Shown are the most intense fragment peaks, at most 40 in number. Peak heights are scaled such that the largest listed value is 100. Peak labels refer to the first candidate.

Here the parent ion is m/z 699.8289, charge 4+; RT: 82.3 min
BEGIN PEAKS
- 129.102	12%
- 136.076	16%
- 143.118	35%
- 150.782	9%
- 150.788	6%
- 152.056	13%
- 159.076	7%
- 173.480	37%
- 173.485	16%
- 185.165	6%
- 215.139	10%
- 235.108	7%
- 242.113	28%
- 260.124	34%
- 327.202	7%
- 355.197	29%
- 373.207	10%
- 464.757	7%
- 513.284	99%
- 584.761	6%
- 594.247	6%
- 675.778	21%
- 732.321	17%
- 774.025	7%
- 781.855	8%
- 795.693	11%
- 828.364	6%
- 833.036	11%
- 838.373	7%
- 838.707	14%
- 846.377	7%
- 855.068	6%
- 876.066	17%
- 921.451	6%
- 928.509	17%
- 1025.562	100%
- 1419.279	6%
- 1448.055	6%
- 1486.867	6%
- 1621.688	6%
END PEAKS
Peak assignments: 594.25: y_9++ | 675.78: y_10++ +Y | 732.32: y_11++ +I | 781.86: y_12++ +V | 846.38: y_13++ +E | 838.37: y_20+++ | 876.07: y_21+++ +L | 129.10: y_1-H2O+ | 143.12: a_2+ | 136.08: Imm-Y | 838.71: y_20+++ iso1
Candidate peptides:
* GILEGNKYTEEVIYKEENM(ox)DYDK | good, 90%
Chemical formula: C122H186N28O45S
Monoisotopic mass: 2795.2848 Da
Mass error: +0.6 ppm
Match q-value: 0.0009

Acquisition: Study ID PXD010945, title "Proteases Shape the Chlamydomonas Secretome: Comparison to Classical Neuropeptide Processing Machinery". The sample was obtained from Chlamydomonas reinhardtii. The sample: material: soluble secretome of mating gametes; extract: SDS-PAGE gel slice, tryptic digest. Cleaved with trypsin. The peptide ions were fragmented by HCD; the mass spectrometer was Orbitrap Fusion.